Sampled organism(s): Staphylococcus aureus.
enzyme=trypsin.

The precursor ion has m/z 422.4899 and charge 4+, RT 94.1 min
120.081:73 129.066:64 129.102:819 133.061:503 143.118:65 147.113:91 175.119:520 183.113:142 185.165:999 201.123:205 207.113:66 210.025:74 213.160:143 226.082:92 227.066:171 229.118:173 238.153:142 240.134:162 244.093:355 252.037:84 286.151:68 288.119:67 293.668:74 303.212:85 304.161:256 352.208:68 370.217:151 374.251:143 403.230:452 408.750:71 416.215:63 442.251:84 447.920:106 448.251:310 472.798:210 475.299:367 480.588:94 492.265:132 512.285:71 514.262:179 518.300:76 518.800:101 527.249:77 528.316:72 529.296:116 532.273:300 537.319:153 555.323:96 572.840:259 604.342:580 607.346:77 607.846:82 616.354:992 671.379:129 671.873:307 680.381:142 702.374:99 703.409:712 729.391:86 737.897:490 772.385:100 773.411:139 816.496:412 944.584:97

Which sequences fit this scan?
VIDQSAEKIVETAKR
Conf.: 99%

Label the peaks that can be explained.
175.12 = y1 +R; 303.21 = y2 +K; 374.25 = y3 +A; 475.30 = y4 +T; 238.15 = y4^2; 604.34 = y5 +E; 703.41 = y6 +V; 352.21 = y6^2; 816.50 = y7 +I; 408.75 = y7^2; 944.58 = y8 +K; 472.80 = y8^2; 537.32 = y9^2 +E; 572.84 = y10^2 +A; 616.35 = y11^2 +S; 680.38 = y12^2 +Q; 737.90 = y13^2 +D; 492.27 = y13^3; 213.16 = b2 +VI; 293.67 = y5-18^2; 528.32 = y9-18^2; 607.35 = y11-18^2; 607.85 = y11-17^2; 671.38 = y12-18^2; 671.87 = y12-17^2; 185.17 = a2; 201.12 = internal ID-28; 229.12 = internal ID; 244.09 = internal DQ; 288.12 = internal SAE; 416.22 = internal SAEK